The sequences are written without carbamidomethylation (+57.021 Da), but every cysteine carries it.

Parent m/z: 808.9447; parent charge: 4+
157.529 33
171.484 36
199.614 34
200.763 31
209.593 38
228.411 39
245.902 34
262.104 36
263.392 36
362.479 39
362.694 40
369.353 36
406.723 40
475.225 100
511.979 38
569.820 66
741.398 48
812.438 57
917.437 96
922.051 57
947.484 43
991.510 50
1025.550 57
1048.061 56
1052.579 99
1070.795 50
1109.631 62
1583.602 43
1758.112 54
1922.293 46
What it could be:
  RWDAVIAVNLLAPQRLTEGLVGNGTIGEGGR 0.90
Modifications: none
Calculated mass: 3231.7476 Da
Precursor mass error: +0.6 ppm
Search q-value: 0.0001
Protein: 3-oxoacyl-acyl-carrier protein reductase FabG4 (fabG4, I7G1P3)
Residues: 307-337
Taxon: Mycolicibacterium smegmatis
Order not fixed by the main ion series: R1-I6, V8-N9, A12-G19, L20-V21, G22-I26, G27-R31
Labelled peaks: 362.69: b6-NH3++ | 406.72: b7++ | 475.23: y5 | 569.82: b10++ | 741.40: b6 | 812.44: b7 | 917.44: y10 | 947.48: y19-NH3++ | 991.51: y20++ | 1025.55: b9 | 1048.06: y21++ | 1052.58: b19++

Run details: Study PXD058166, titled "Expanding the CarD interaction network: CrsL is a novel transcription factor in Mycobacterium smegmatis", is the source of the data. The material is from Mycolicibacterium smegmatis. Experimental condition: material: cells; genotype: ApeB-FLAG; treatment: anhydrotetracycline induction; dose: 10 ng/mL anhydrotetracycline; time: stationary phase (24 h); medium: Middlebrook 7H9 with 0.2% glycerol and 0.05% Tween 80; extract: anti-FLAG immunoprecipitation eluate. Proteins were digested with trypsin. Instrument and fragmentation method: Orbitrap Fusion Lumos, HCD.